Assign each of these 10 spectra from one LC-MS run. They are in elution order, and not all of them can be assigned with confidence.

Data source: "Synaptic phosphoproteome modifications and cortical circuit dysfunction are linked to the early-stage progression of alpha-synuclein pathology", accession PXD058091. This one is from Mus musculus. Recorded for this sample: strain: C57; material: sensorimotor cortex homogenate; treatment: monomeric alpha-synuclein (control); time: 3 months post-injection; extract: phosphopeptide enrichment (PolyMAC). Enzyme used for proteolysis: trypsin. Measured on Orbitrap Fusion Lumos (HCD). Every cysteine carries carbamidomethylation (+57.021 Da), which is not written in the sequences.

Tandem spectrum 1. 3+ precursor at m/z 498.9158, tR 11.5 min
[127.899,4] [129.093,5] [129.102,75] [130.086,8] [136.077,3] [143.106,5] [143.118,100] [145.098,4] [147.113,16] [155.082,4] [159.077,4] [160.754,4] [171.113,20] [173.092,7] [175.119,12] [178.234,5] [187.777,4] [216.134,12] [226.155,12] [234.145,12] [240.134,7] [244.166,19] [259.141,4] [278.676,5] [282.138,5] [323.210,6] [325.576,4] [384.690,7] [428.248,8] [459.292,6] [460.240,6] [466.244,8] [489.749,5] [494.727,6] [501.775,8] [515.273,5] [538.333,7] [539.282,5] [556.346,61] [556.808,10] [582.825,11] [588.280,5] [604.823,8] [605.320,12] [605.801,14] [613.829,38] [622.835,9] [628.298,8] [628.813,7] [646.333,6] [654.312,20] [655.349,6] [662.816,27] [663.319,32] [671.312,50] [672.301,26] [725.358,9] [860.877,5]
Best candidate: AVNSTRET[Phospho]PPKSK, 0.70; AVNS[Phospho]TRETPPKSK, 0.15; AVNST[Phospho]RETPPKSK, 0.10
Explained peaks for the first candidate: 129.102: y1-H2O+; 130.086: y1-NH3+; 143.118: a2+; 147.113: y1+; 171.113: b2+; 216.134: y2-H2O+; 226.155: internal-PK; 234.145: y2+; 278.676: y5++; 323.210: internal-PPK; 459.292: y4+; 538.333: y5-H2O+; 556.346: y5+; 556.808: y10-H3PO4++; 605.801: y10++; 613.829: y11-H3PO4++; 662.816: y11++; 663.319: y11++ iso1

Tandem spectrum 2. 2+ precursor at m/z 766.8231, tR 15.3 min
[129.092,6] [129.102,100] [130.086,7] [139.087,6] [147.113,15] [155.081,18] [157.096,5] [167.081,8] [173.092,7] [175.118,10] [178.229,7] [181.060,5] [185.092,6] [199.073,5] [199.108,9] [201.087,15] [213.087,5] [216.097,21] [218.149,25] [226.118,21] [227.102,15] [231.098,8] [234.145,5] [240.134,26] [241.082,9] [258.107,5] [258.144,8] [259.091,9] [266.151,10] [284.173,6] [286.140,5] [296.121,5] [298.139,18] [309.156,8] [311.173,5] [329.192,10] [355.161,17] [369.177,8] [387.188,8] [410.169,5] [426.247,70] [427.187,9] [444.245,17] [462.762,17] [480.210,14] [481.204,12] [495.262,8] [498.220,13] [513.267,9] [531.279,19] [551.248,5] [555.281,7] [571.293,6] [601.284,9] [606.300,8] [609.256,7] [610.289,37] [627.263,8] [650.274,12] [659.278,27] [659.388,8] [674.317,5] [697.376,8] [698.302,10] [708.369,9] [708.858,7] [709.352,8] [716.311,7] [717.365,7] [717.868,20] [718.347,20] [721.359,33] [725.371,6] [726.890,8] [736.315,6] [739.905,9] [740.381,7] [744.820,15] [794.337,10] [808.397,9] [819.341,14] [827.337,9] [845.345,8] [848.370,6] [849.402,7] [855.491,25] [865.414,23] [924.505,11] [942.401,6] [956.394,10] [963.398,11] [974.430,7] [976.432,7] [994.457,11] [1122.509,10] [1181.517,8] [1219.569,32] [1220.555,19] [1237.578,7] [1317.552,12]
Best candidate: SQPGAEGSPES[Phospho]PPGR, 0.99
Explained peaks: 175.118: y1+; 199.073: b2-NH3+; 216.097: b2+; 226.118: internal-PGA; 258.107: internal-GAE; 296.121: b3-NH3+; 329.192: y3+; 355.161: internal-PGAE; 410.169: y7++; 426.247: y4+; 495.262: y5-H3PO4+; 609.256: b7-H2O+; 610.289: y13-H3PO4++; 627.263: b7+; 650.274: y13-H2O++; 659.278: y13++; 674.317: y14-H3PO4++; 721.359: y7-H3PO4+; 794.337: b9-NH3+; 808.397: y8-H3PO4+; 819.341: y7+; 865.414: y9-H3PO4+; 963.398: y9+; 994.457: y10-H3PO4+; 1122.509: y12-H3PO4+; 1219.569: y13-H3PO4+; 1317.552: y13+

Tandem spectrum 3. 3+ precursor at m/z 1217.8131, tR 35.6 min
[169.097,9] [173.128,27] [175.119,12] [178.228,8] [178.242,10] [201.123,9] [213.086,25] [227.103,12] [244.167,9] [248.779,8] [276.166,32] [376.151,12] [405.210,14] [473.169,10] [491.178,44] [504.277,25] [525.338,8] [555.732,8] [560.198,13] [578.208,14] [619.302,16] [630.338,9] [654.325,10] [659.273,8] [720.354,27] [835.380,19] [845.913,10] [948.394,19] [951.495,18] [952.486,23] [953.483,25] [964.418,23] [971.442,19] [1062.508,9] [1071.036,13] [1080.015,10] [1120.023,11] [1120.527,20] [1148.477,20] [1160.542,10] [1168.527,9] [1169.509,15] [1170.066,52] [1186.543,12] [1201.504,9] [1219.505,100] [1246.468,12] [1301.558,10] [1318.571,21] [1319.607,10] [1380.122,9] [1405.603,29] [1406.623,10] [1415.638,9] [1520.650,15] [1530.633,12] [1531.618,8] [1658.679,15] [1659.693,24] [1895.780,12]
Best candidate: TVSTQHSTESQDNDQPDYDSVAS[Phospho]DEDTDVETR, 0.90
Explained peaks: 173.128: a2+; 175.119: y1+; 201.123: b2+; 213.086: internal-PD; 276.166: y2+; 376.151: internal-PDY; 405.210: y3+; 491.178: internal-PDYD; 504.277: y4+; 578.208: internal-PDYDS; 619.302: y5+; 654.325: b6+; 720.354: y6+; 835.380: y7+; 948.394: y17-H3PO4++; 964.418: y8+; 971.442: b9+; 1148.477: y10-H3PO4+; 1168.527: b11-H2O+; 1169.509: b11-NH3+; 1186.543: b11+; 1219.505: y11-H3PO4+; 1301.558: b12+; 1318.571: y12-H3PO4+; 1405.603: y13-H3PO4+; 1520.650: y14-H3PO4+; 1530.633: b14+; 1658.679: b15+; 1659.693: b15+ iso1; 1895.780: y17-H3PO4+

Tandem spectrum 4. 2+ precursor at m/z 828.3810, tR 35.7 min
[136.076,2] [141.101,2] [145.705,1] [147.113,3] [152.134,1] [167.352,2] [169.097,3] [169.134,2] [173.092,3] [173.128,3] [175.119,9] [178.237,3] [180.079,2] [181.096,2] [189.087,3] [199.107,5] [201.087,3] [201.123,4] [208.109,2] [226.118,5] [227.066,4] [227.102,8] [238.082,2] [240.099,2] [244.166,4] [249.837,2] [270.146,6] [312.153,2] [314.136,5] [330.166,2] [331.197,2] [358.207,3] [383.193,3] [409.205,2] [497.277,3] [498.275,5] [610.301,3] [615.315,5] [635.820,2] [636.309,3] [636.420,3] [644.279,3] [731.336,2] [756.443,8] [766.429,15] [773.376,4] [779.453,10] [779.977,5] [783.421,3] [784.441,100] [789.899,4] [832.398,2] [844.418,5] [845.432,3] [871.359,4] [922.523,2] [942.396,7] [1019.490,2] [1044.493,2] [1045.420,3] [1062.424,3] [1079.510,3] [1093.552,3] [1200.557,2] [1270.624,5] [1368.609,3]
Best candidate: TSVPESIASAGTGS[Phospho]PSK, 0.70; TSVPESIASAGT[Phospho]GSPSK, 0.15
Explained peaks for the first candidate: 147.113: y1+; 189.087: b2+; 270.146: b3-H2O+; 331.197: y3+; 615.315: y7-H3PO4+; 635.820: y14-H3PO4++; 773.376: y9-H3PO4+; 844.418: y10-H3PO4+; 871.359: y9+; 942.396: y10+; 1270.624: y14-H3PO4+; 1368.609: y14+

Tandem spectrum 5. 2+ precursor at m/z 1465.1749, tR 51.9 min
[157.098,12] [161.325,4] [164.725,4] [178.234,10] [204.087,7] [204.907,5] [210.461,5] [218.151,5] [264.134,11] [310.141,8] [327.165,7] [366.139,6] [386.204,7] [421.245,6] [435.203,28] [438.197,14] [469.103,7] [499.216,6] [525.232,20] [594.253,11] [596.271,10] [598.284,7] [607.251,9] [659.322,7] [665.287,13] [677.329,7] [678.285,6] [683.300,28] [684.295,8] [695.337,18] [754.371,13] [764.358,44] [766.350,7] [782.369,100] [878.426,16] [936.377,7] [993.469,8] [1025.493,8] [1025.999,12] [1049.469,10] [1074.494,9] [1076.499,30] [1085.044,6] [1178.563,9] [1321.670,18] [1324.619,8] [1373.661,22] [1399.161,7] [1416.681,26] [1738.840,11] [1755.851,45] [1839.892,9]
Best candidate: SPPDQSAVPNT[Phospho]PPSTPVKLEEAGDGCAK, 0.90
Explained peaks: 157.098: a2+; 218.151: y2+; 264.134: b3-H2O+; 310.141: internal-PPD; 386.204: internal-QSAV; 435.203: y4+; 438.197: internal-PPDQ; 499.216: internal-PDQSA; 525.232: b5+; 594.253: b6-H2O+; 596.271: internal-PPDQSA; 598.284: internal-PDQSAV; 607.251: y6+; 665.287: b7-H2O+; 678.285: y7+; 683.300: b7+; 754.371: a8+; 764.358: b8-H2O+; 782.369: b8+; 878.426: y17++; 936.377: y9+; 993.469: b10+; 1025.493: y20-H3PO4++; 1025.999: y20-H3PO4++ iso1; 1049.469: y10+; 1074.494: y20++; 1076.499: b11-H3PO4+; 1324.619: y25++; 1373.661: y13+; 1738.840: y17-NH3+; 1755.851: y17+

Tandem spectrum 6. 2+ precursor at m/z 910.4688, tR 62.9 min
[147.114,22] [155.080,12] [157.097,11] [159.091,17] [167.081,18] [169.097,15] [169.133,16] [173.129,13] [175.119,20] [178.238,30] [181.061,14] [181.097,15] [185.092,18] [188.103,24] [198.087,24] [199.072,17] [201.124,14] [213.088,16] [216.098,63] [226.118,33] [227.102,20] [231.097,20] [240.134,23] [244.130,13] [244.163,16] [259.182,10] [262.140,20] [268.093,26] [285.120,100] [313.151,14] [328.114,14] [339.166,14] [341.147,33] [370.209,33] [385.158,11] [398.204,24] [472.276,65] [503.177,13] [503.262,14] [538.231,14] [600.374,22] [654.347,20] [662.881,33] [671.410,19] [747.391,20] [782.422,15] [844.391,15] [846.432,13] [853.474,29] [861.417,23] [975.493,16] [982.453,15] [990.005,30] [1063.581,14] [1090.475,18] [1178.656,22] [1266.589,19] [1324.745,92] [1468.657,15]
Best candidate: SQS[Phospho]LPGADSLLAKPIDK, 0.95
Explained peaks: 147.114: y1+; 188.103: a2+; 198.087: b2-H2O+; 199.072: b2-NH3+; 216.098: b2+; 226.118: internal-PGA; 244.130: y2-H2O+; 262.140: y2+; 285.120: b3-H3PO4+; 341.147: internal-PGAD; 398.204: b4-H3PO4+; 472.276: y4+; 600.374: y5+; 662.881: y13++; 671.410: y6+; 1324.745: y13+

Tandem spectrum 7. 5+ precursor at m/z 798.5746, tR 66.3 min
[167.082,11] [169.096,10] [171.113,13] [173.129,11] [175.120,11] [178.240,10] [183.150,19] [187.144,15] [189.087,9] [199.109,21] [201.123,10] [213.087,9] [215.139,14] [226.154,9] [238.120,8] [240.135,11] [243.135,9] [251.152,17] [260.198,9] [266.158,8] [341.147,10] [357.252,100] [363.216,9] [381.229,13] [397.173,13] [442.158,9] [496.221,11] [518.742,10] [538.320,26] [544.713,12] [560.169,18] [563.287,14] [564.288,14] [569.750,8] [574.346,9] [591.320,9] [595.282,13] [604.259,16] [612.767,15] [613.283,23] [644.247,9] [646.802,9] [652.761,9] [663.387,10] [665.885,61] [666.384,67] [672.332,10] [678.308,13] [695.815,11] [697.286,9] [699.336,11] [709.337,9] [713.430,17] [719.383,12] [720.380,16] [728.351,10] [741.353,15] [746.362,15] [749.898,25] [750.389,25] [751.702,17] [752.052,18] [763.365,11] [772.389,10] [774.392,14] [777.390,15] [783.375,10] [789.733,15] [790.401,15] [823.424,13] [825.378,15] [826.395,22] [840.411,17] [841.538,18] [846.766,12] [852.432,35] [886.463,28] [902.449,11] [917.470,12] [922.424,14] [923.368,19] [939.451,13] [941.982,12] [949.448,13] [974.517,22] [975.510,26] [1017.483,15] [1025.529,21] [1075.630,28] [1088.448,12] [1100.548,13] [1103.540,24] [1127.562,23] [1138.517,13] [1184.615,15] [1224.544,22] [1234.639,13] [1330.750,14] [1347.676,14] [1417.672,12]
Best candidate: TPS[Phospho]ELHNDNFSLSTIAEGSHPNDDPSAPHKIQDPLK, 0.35; TPSELHNDNFS[Phospho]LSTIAEGSHPNDDPSAPHKIQDPLK, 0.25; T[Phospho]PSELHNDNFSLSTIAEGSHPNDDPSAPHKIQDPLK, 0.20
Explained peaks for the first candidate: 171.113: a2+; 199.109: b2+; 260.198: y2+; 341.147: internal-QDP; 357.252: y3+; 363.216: internal-PHK; 397.173: b4-H3PO4+; 442.158: internal-PNDD; 538.320: y9++; 544.713: b9++; 591.320: y16+++; 612.767: b11-H3PO4++; 644.247: internal-PS[Phospho]ELH; 652.761: b11-H2O++; 665.885: y12++; 666.384: y12++ iso1; 713.430: y6+; 751.702: y21+++; 763.365: b14-H3PO4++; 772.389: y14-NH3++; 886.463: y16++; 1075.630: y9+; 1224.544: b11-H3PO4+; 1330.750: y12+

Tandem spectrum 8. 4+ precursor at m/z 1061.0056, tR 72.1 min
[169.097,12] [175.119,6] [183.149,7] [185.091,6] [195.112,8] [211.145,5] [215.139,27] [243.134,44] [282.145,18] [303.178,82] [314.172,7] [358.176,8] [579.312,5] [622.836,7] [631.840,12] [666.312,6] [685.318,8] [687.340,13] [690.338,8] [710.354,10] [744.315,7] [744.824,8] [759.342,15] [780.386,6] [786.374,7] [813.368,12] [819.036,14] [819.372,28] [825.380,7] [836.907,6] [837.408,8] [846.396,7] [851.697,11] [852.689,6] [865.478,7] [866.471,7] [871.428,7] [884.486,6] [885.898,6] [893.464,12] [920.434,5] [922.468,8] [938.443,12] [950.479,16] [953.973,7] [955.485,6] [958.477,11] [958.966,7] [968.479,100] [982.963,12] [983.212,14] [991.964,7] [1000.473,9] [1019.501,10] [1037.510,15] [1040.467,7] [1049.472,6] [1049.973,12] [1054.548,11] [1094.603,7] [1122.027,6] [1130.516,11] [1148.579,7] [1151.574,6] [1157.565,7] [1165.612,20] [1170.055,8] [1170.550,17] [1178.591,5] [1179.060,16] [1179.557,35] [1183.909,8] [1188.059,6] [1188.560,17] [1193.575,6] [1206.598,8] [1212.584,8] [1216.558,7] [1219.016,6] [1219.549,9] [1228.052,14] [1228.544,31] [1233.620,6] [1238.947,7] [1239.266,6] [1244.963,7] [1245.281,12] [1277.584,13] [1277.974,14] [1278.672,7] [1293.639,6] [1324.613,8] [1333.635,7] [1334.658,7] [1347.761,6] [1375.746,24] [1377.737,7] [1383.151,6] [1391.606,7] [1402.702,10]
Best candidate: LEAPPSPSLGSGLGSKPLPPYPTEPSS[Phospho]PERS[Phospho]PPSPATDQR, 0.70; LEAPPSPSLGSGLGSKPLPPYPTEPS[Phospho]SPERS[Phospho]PPSPATDQR, 0.15
Explained peaks for the first candidate: 175.119: y1+; 215.139: a2+; 243.134: b2+; 282.145: internal-PPS; 303.178: y2+; 314.172: b3+; 358.176: internal-PPY; 579.312: internal-PPSPSL; 685.318: internal-PPYPTE; 687.340: y6+; 710.354: y13-H3PO4++; 759.342: y13++; 851.697: y22+++; 871.428: y8+; 884.486: b19-H2O++; 885.898: y16-H3PO4++; 950.479: y9-H2O+; 968.479: y9+; 1000.473: y38++++; 1037.510: y10-H3PO4+; 1049.472: y19-H3PO4++; 1049.973: y19-H3PO4++ iso1; 1228.052: y22-H3PO4++; 1228.544: y22-H3PO4++ iso1; 1277.584: y36+++; 1333.635: y38+++

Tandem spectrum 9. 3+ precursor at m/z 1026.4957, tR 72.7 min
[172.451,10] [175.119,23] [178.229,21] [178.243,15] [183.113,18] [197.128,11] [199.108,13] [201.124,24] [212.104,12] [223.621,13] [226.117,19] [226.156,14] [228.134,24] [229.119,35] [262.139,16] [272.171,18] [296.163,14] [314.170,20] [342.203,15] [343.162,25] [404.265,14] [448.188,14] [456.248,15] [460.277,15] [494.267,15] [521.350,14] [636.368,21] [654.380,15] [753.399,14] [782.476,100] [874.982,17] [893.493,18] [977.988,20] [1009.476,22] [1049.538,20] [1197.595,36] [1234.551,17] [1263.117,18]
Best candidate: LDLNMLS[Phospho]DSENPQHLELHEPPKVVDK, 0.30; LDLNMLSDS[Phospho]ENPQHLELHEPPKVVDK, 0.30
Explained peaks for the first candidate: 201.124: a2+; 229.119: b2+; 262.139: y2+; 314.170: internal-VVD; 342.203: b3+; 343.162: internal-DLN; 456.248: b4+; 460.277: y4+; 636.368: internal-PPKVVD; 782.476: y7+; 874.982: y15-NH3++

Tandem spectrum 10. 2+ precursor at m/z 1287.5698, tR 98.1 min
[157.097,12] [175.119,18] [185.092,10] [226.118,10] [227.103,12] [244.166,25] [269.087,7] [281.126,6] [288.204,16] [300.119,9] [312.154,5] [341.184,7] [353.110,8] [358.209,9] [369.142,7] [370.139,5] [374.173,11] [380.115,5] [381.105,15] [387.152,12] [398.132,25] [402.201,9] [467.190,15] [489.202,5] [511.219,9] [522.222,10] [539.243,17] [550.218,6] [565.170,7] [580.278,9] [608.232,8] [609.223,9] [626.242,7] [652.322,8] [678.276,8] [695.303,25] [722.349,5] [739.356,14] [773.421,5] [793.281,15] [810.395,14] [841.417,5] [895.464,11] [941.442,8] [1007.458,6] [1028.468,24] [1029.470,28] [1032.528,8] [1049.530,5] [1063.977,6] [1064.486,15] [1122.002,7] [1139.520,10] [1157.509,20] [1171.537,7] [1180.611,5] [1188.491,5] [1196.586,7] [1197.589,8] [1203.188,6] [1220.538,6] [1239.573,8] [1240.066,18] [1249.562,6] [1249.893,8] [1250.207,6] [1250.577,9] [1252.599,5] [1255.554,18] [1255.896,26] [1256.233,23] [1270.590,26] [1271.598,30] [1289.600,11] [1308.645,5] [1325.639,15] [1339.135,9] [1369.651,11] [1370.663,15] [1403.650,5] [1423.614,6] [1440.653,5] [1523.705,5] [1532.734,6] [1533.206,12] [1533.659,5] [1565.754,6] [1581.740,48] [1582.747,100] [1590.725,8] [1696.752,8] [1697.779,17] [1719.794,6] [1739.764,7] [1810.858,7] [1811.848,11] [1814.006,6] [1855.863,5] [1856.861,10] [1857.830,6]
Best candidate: S[Phospho]LPSNGELDPDVLESMASLGCFR, 0.60; SLPS[Phospho]NGELDPDVLESMASLGCFR, 0.40
Explained peaks for the first candidate: 175.119: y1+; 539.243: y4+; 652.322: y5+; 739.356: y6+; 810.395: y7+; 941.442: y8+; 1028.468: y9+; 1029.470: y9+ iso1; 1157.509: y10+; 1252.599: y11-H2O+; 1270.590: y11+; 1271.598: y11+ iso1; 1369.651: y12+; 1370.663: y12+ iso1; 1581.740: y14+; 1696.752: y15+